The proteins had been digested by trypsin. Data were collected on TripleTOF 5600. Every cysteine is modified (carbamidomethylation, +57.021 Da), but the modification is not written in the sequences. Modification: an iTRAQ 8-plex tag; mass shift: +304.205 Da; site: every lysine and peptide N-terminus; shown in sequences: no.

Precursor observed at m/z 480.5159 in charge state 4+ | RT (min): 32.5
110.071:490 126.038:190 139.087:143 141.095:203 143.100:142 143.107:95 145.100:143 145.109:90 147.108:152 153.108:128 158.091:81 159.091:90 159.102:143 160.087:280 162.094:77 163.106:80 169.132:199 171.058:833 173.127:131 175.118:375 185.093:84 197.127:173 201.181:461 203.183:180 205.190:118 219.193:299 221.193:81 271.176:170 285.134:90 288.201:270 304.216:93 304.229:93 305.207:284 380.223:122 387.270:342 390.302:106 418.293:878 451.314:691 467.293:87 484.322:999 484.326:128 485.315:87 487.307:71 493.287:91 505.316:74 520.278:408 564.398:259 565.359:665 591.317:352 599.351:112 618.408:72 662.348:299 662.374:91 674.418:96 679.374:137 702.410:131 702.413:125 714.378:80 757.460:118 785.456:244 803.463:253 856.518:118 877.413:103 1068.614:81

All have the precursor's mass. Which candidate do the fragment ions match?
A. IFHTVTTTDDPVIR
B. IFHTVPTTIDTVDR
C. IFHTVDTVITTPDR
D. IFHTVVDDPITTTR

IFHTVTTTDDPVIR, listed as A.

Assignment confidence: very strong
Assigned peaks: 484.322 y4, 418.293 b1, 565.359 b2, 110.071 imm(H), 175.118 y1, 387.270 y3, 288.201 y2, 803.463 b4, 785.456 b4-H2O, 271.176 y2-NH3, 702.413 b3, 599.351 y5, 390.302 a1, 674.418 a3, 493.287 b6-H2O 2+, 467.293 y4-NH3, 158.091 y1-NH3, 714.378 y6